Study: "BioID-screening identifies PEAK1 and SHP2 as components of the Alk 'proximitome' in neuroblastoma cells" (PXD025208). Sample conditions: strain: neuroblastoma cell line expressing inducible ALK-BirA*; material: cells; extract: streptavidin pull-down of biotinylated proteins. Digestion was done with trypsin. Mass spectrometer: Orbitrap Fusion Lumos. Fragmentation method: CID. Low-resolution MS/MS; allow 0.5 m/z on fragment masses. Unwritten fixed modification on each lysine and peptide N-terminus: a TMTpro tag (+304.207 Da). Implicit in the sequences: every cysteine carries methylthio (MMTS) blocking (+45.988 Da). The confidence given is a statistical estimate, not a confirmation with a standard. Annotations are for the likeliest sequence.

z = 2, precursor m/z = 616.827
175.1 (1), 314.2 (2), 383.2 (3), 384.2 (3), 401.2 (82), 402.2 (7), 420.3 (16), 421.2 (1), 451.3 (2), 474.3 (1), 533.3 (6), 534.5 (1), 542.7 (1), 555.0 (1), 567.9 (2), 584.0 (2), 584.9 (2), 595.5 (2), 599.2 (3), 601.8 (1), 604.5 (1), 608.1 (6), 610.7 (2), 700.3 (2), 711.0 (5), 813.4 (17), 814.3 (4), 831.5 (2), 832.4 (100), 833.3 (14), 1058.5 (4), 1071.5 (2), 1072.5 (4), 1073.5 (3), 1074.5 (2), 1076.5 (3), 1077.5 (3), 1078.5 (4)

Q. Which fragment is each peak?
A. y1 175.1 | y3 401.2 | y7 813.4 | b1 420.3 | b2 533.3 | b5 832.4 | b7 1058.5 | y3-H2O 383.2 | y3 13C 402.2 | b1 13C 421.2 | b2 13C 534.5 | b5 13C 833.3

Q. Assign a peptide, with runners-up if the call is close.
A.
#1 DLPSDPER	firm

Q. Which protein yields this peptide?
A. Mitotic checkpoint serine/threonine-protein kinase BUB1 beta (BUB1B, O60566), residues 630 to 637.

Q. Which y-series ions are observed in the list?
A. y1, y3 and y7.

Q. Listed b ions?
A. b1, b2, b5 and b7.

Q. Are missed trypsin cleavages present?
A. None were missed.